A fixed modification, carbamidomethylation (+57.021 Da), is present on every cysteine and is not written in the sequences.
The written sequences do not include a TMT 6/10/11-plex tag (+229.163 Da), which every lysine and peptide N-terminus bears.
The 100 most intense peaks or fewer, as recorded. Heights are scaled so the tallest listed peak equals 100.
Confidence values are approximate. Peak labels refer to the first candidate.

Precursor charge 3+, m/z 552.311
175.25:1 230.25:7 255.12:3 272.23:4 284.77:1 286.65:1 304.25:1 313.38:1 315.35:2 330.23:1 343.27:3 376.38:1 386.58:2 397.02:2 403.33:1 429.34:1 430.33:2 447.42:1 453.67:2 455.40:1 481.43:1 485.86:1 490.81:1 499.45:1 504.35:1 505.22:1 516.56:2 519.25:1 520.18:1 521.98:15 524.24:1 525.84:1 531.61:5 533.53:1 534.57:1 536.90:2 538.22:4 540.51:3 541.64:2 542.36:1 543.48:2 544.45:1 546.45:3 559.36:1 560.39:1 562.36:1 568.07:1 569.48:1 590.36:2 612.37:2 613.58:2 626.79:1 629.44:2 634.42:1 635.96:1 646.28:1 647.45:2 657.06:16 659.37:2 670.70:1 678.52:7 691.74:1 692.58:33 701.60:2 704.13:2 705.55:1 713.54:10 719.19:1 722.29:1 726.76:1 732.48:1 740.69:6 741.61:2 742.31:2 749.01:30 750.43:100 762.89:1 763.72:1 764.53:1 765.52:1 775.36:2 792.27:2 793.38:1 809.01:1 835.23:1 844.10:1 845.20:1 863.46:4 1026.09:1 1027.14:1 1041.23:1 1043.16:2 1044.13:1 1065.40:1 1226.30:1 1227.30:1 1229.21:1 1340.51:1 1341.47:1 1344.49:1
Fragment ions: 272.23 is y2, 453.67 is y5(2+), 613.58 is y7(2+), 657.06 is y8(2+), 343.27 is b1, 590.36 is b3, 750.43 is b4, 863.46 is b5, 692.58 is b7(2+), 255.12 is y2-NH3, 612.37 is y3-NH3, 546.45 is precursor-H2O(3+)
Proposed peptide: LSCCLYKPR, 0.99
Modified residues: only the fixed ones
Monoisotopic mass: 1653.9100 Da
Intensity explained: 50%
Bond coverage: 6 of 8
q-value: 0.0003
Taxon: Homo sapiens
Observed mass: 1653.911 Da
Order taken from the database: Y6-K7, P8-R9

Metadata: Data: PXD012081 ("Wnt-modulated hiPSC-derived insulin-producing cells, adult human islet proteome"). The sample was obtained from Homo sapiens. Conditions of this sample: run type: fraction series; material: hiPSC-derived pancreatic endocrine cells and adult pancreatic islets (mixed in TMT pool); extract: basic pH reversed-phase peptide fraction. Protein cleavage by trypsin. The instrument in this experiment was Orbitrap Fusion; ions were fragmented by CID. Fragment masses are of low resolution, good to about 0.5 m/z.